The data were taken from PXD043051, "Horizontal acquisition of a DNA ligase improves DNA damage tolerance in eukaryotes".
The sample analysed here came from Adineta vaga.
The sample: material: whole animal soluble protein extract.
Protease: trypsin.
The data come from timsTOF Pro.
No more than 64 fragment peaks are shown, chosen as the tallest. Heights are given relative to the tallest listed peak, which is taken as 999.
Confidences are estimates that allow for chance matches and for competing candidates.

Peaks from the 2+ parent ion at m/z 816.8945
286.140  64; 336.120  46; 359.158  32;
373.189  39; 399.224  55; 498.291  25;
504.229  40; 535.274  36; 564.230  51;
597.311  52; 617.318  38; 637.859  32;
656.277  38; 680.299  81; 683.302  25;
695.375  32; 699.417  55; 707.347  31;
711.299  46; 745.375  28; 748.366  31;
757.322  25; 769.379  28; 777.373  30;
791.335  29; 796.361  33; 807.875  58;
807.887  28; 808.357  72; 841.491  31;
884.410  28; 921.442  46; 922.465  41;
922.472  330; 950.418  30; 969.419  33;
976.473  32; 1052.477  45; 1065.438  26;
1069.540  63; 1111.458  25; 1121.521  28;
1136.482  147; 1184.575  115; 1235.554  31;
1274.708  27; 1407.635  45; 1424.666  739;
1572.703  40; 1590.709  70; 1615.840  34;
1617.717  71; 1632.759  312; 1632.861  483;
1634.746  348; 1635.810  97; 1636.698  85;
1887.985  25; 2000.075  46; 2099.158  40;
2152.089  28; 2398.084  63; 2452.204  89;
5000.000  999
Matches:
1. DGYIDFPEFVGAFR (90%)
Chemical formula: C78H105N17O22 | Calculated mass: 1631.7620 Da | Share of listed intensity explained: 14% | Bond coverage: 5 of 13 | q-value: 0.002 | Observed mass: 1631.774 Da | Order not fixed by the main ion series: D1-Y3, E8-R14
Peak identities: y8 at 922.47 | y9 at 1069.54 | y9²⁺ at 535.27 | y10 at 1184.58 | b3 at 336.12 | b5 at 564.23 | b6 at 711.30 | b7 at 808.36 | a6 at 683.30 | p-H2O²⁺ at 807.89
Likely also present: DGLLVGEC(+57.02)DLNLC(+57.02)R, 2+, precursor 817.39. Ions: b3 at 286.14 | b4 at 399.22 | b5 at 498.29 | y7 at 950.42 | y9 at 1136.48 | y10 at 1235.55